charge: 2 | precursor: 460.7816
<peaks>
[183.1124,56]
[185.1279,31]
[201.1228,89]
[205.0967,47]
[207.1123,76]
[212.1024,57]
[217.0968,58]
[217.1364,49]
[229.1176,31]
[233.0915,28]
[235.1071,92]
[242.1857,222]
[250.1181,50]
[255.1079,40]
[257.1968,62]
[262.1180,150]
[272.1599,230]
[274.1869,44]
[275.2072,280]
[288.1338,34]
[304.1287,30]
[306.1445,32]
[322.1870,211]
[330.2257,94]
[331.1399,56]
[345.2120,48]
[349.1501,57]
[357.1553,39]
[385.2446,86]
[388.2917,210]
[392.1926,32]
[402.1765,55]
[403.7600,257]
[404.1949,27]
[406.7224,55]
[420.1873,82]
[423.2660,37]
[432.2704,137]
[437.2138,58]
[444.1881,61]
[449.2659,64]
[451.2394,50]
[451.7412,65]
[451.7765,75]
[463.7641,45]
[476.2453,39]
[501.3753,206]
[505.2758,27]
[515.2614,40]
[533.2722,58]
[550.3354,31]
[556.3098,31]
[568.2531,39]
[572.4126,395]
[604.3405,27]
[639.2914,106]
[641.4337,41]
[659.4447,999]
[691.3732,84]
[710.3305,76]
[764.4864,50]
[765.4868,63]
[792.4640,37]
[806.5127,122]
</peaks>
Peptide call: GGFSAILKK
Certainty: very high, 99%
Molecular formula: C43H73N11O11
Calculated mass: 919.5491 Da
Precursor error: -0.5 ppm
Intensity explained: 71%
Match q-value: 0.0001
Protein match: Sterol 24-C-methyltransferase (CTHT_0006340, G0RYD9)
Species: Chaetomium thermophilum
Measured neutral mass: 919.549 Da
Residues whose order the peaks leave open: none
Fragment assignments:
m/z 185.1279: int AI
m/z 205.0967: int GF
m/z 207.1123: int FS-CO
m/z 217.0968: int FS-H2O
m/z 235.1071: int FS
m/z 242.1857: int LK
m/z 257.1968: y2-H2O
m/z 262.1180: b3
m/z 272.1599: int SAI
m/z 275.2072: y2
m/z 288.1338: int FSA-H2O
m/z 306.1445: int FSA
m/z 330.2257: y6++
m/z 331.1399: b4-H2O
m/z 349.1501: b4
m/z 385.2446: int SAIL
m/z 388.2917: y3
m/z 392.1926: a5
m/z 402.1765: b5-H2O
m/z 403.7600: y7++
m/z 420.1873: b5
m/z 423.2660: y8-H2O++
m/z 432.2704: y8++
m/z 451.7765: prec-H2O++
m/z 501.3753: y4
m/z 505.2758: a6
m/z 515.2614: b6-H2O
m/z 533.2722: b6
m/z 572.4126: y5
m/z 641.4337: y6-H2O
m/z 659.4447: y6
m/z 806.5127: y7
Another precursor seems to contribute: NPAAMDFR [z=2] - b2 212.1024, y2 322.1870, y3 437.2138, y4 568.2531, y5 639.2914, y6 710.3305

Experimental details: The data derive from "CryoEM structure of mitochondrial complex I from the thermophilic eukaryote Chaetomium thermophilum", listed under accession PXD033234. The origin of the sample is Thermochaetoides thermophila. Mitochondrial complex I was purified from the thermophilic fungus Chaetomium thermophilum for a cryo-EM structure study. A single proteomic run checks the protein composition of the purified complex. The sample: material: purified mitochondrial complex I. Proteolysis: trypsin. Fragment spectra were generated by HCD and measured on Orbitrap Fusion Lumos.